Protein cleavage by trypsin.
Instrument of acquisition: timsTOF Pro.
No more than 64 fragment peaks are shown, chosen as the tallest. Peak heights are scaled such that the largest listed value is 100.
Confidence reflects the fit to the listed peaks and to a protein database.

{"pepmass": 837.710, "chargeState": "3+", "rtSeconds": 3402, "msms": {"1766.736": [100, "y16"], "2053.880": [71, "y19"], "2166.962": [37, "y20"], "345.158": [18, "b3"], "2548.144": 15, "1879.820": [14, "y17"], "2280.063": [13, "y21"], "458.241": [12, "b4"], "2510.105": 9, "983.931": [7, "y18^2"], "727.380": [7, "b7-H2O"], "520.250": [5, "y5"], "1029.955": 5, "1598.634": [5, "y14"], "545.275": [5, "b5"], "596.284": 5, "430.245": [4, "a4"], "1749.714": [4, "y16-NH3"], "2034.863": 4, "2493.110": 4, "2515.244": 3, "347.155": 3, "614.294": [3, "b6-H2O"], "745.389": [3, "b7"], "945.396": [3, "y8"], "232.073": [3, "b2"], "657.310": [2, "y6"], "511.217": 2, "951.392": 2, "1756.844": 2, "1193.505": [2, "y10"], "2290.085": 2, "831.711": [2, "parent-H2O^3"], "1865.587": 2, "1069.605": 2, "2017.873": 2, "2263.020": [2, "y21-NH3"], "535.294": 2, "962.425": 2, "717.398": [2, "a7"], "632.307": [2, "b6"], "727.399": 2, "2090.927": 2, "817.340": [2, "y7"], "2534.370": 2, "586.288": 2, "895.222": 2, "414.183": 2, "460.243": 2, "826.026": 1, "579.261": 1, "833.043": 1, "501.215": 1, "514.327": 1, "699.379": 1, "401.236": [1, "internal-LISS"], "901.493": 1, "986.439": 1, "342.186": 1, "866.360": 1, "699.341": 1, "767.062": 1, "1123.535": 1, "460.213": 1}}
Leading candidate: C(cam)ALISSIPAGC(cam)STTFQC(cam)HGMQGK, probability 99%
PTMs: carbamidomethylation on C1, carbamidomethylation on C11 and carbamidomethylation on C17
Theoretical neutral mass: 2510.1175 Da
Matched intensity: 77%
Residues the ladder does not order: C1-A2, P8-A9, G10-T13, T14-F15, G19-K23